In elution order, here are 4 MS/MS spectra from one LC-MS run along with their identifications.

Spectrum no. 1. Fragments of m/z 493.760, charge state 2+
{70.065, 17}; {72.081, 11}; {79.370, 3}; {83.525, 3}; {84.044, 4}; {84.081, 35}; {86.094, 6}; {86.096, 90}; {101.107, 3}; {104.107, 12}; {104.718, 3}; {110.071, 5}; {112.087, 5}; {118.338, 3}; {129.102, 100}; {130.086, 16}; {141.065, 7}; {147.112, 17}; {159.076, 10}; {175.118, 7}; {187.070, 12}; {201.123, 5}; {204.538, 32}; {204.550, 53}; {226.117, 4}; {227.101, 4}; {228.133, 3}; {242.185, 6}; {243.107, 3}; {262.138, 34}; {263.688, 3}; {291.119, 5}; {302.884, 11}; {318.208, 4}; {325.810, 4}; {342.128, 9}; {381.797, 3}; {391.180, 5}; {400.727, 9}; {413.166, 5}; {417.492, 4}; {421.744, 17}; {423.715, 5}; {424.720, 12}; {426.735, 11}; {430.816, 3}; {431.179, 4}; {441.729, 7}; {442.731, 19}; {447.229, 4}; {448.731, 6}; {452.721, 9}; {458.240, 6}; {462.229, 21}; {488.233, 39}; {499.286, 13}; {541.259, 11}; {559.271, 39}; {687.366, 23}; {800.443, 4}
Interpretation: ADIKAPEDK
Certainty: very strong, 99%
Intensity explained: 61%
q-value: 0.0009
From protein: ATP synthase F(1) complex subunit gamma, mitochondrial (Atp5f1c, Q91VR2)
Residues: 80-88
Fragment matches: 147.11 y1+, 262.14 y2+, 391.18 y3+, 488.23 y4+, 559.27 y5+, 687.37 y6+, 800.44 y7+, 400.73 y7++, 458.24 y8++, 187.07 b2+, 499.29 b5+, 129.10 y1-H2O+, 130.09 y1-NH3+, 541.26 y5-H2O+, 159.08 a2+, 227.10 int. PE, 242.19 int. IK, 342.13 int. PED, 413.17 int. APED, 70.07 imm. P, 84.04 imm. E-H2O, 84.08 imm. K-NH3, 86.10 imm. L/I, 101.11 imm. K

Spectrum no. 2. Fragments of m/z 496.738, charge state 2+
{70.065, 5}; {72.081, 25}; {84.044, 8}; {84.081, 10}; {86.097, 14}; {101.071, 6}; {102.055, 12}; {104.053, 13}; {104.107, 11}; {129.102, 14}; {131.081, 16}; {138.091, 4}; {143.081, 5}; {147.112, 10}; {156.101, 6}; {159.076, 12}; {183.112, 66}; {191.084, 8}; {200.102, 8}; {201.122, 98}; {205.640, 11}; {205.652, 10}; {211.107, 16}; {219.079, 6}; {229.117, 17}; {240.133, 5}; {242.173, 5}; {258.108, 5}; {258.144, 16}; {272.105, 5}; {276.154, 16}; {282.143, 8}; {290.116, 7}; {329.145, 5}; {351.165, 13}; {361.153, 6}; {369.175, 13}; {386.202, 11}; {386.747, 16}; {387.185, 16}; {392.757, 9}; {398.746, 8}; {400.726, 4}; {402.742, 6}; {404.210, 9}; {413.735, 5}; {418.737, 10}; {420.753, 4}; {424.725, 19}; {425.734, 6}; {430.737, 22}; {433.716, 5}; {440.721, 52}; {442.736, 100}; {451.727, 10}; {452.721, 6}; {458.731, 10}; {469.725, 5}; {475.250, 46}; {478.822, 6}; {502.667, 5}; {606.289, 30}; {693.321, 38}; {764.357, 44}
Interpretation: EVASMAQEK
Certainty: very strong, 99%
Intensity explained: 54%
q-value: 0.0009
From protein: 2-oxoisovalerate dehydrogenase subunit beta, mitochondrial (Bckdhb, Q6P3A8)
Residues: 284-292
Fragment matches: 147.11 y1+, 276.15 y2+, 404.21 y3+, 475.25 y4+, 606.29 y5+, 693.32 y6+, 764.36 y7+, 229.12 b2+, 387.19 b4+, 129.10 y1-H2O+, 258.14 y2-H2O+, 386.20 y3-H2O+, 211.11 b2-H2O+, 282.14 b3-H2O+, 369.18 b4-H2O+, 102.06 a1+, 201.12 a2+, 131.08 int. AS-CO, 159.08 int. AS, 191.08 int. SM-CO, 200.10 int. AQ, 219.08 int. SM, 258.11 int. QE, 272.11 int. ASM-H2O, 290.12 int. ASM, 329.15 int. AQE, 361.15 int. ASMA, 72.08 imm. V, 84.04 imm. E-H2O, 84.08 imm. K-NH3, 101.07 imm. Q, 104.05 imm. M

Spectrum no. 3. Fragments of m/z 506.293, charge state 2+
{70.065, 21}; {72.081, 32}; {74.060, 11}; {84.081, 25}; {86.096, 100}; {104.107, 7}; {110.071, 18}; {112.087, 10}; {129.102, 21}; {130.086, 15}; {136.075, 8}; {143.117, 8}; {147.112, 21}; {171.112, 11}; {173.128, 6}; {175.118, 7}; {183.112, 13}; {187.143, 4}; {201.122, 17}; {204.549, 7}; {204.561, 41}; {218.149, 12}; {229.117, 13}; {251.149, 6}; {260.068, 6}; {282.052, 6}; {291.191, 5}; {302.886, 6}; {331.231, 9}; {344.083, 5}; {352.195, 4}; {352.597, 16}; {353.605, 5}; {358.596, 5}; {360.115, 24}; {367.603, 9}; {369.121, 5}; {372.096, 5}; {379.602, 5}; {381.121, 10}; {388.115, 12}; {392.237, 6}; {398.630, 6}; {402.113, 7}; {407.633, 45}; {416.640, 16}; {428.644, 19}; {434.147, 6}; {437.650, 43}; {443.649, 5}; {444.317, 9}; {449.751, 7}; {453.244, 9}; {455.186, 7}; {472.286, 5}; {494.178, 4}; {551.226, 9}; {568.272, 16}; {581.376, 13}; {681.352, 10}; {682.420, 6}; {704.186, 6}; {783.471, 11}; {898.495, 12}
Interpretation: LDTTHLLAK
Certainty: very strong, 99%
Intensity explained: 45%
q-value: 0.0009
From protein: Epimerase family protein SDR39U1 (Sdr39u1, Q5M8N4)
Residues: 83-91
Fragment matches: 147.11 y1+, 218.15 y2+, 331.23 y3+, 444.32 y4+, 581.38 y5+, 291.19 y5++, 682.42 y6+, 783.47 y7+, 392.24 y7++, 898.50 y8+, 449.75 y8++, 229.12 b2+, 568.27 b5+, 681.35 b6+, 129.10 y1-H2O+, 130.09 y1-NH3+, 201.12 a2+, 352.20 int. THL, 453.24 int. TTHL, 455.19 int. DTTH, 74.06 imm. T, 84.08 imm. K-NH3, 86.10 imm. L/I, 110.07 imm. H

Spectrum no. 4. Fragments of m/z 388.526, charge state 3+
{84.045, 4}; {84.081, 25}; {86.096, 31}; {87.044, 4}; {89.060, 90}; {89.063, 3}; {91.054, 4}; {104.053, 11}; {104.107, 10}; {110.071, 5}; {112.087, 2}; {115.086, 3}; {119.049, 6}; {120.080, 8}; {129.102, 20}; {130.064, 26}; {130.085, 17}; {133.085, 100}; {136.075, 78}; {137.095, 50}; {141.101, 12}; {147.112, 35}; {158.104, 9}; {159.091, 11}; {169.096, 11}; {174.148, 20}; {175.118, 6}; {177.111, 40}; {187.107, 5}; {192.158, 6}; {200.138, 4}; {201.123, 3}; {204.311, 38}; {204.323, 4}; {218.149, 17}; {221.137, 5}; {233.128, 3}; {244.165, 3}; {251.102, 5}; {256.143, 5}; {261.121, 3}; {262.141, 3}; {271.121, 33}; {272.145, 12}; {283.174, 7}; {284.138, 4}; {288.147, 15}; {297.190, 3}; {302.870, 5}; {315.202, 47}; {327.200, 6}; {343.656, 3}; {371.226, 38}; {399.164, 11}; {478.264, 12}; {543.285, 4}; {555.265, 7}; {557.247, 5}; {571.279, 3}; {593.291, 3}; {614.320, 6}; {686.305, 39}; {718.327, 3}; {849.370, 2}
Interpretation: MRPWDYPAK
Certainty: very strong, 99%
Intensity explained: 41%
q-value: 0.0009
From protein: Small ribosomal subunit protein mS34 (Mrps34, Q9JIK9)
Residues: 198-206
Fragment matches: 147.11 y1+, 218.15 y2+, 315.20 y3+, 158.10 y3++, 478.26 y4+, 593.29 y5+, 288.15 b2+, 571.28 b4+, 686.31 b5+, 343.66 b5++, 849.37 b6+, 129.10 y1-H2O+, 130.09 y1-NH3+, 200.14 y2-H2O+, 201.12 y2-NH3+, 297.19 y3-H2O+, 271.12 b2-NH3+, 543.29 a4+, 399.16 int. PWD, 555.27 int. RPWD, 84.08 imm. K-NH3, 104.05 imm. M, 112.09 imm. R-NH3, 136.08 imm. Y, 159.09 imm. W

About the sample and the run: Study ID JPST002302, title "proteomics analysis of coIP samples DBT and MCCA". The origin of the sample is Mus musculus. The sample: genotype: wild type; treatment: anti-DBT antibody pull-down. Enzyme: trypsin. The instrument was Q Exactive, and the fragmentation method was HCD.